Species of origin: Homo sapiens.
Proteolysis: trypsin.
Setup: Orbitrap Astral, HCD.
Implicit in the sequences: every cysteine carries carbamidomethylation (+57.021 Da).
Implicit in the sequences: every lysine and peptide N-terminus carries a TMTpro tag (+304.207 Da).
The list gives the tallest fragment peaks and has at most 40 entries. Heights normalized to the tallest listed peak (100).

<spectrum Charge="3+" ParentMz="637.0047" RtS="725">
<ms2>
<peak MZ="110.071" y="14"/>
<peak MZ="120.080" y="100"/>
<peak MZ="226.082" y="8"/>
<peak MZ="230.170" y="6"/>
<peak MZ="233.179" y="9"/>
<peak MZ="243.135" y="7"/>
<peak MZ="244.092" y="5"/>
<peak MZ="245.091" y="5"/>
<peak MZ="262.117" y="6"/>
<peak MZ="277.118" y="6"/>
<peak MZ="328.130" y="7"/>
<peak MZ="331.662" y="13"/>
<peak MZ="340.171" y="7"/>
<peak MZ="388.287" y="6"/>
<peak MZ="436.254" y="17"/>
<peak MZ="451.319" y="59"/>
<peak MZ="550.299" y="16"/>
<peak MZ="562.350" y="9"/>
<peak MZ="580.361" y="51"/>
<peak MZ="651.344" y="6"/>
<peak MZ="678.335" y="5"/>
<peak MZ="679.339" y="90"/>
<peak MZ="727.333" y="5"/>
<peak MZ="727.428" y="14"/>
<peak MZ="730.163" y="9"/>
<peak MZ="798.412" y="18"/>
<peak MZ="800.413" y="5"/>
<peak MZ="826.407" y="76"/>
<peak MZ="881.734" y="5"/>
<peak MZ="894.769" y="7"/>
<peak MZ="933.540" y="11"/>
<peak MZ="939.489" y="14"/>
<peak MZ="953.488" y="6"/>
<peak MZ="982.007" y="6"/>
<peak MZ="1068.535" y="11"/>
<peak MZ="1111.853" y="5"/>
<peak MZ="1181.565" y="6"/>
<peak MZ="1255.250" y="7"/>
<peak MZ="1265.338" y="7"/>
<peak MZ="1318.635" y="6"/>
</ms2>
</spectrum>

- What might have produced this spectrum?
  MNEFLENFEK, 99%

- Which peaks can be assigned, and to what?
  {"120.080": "imm(F)", "679.339": "b(3)", "826.407": "b(4)", "451.319": "y(1)", "580.361": "y(2)", "798.412": "a(4)", "436.254": "b(1)", "550.299": "b(2)", "727.428": "y(3)", "939.489": "b(5)", "1068.535": "b(6)", "562.350": "y(2)-H2O", "226.082": "internal NE-H2O", "243.135": "internal LE", "262.117": "internal NF", "651.344": "a(3)", "953.488": "y(5)-NH3", "277.118": "internal EF", "244.092": "internal NE"}

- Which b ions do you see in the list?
  b1, b2, b3, b4, b5 and b6.

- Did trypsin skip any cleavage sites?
  Missed cleavages: none.